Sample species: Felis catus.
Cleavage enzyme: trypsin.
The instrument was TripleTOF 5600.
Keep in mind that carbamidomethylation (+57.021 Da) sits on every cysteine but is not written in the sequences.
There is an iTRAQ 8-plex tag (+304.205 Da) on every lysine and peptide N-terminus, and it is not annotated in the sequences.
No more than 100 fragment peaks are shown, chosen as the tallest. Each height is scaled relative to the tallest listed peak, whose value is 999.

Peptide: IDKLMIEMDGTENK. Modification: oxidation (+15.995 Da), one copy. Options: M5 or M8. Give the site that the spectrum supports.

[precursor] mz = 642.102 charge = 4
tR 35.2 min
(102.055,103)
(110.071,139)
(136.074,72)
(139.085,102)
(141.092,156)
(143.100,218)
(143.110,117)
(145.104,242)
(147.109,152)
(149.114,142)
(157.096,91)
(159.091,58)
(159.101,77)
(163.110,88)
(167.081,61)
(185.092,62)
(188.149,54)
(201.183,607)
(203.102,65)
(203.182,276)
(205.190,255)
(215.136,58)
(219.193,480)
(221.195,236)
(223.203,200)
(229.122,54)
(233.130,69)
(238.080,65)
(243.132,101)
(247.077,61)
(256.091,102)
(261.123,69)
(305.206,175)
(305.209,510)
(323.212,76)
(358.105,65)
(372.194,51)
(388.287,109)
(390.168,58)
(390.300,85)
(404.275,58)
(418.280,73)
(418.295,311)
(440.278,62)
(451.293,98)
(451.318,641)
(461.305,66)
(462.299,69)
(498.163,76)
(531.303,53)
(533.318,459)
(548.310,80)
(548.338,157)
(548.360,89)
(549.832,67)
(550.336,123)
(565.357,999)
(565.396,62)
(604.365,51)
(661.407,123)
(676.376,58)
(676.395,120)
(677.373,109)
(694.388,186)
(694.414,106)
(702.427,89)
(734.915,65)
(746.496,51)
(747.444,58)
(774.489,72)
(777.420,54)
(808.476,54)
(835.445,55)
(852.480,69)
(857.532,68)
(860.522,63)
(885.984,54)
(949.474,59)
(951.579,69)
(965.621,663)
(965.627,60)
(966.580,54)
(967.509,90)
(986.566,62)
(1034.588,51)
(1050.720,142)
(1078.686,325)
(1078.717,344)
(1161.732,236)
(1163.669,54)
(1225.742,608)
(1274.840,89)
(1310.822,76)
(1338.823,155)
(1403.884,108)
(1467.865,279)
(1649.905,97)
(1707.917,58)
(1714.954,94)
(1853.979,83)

M5 is the site: IDKLM[Oxidation]IEMDGTENK. Agreement with b5 at 1225.742, b6 at 1338.823 and b7 at 1467.865 is found for M5 but not for M8.

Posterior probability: 0.99
Peak labels:
mz,ion
102.06,immonium E
390.17,internal-M[Oxidation]IE
390.30,a1
418.30,b1
451.32,y1
533.32,b2
548.34,y2-NH3
565.36,y2
604.37,b5-H2O 2+
661.41,b6-NH3 2+
676.40,y3-H2O
677.37,y3-NH3
694.41,y3
835.45,y5-NH3
852.48,y5
885.98,b10 2+
949.47,y6-H2O
965.63,b3
967.51,y6
1078.72,b4
1225.74,b5
1338.82,b6
1467.87,b7
1853.98,b11-H2O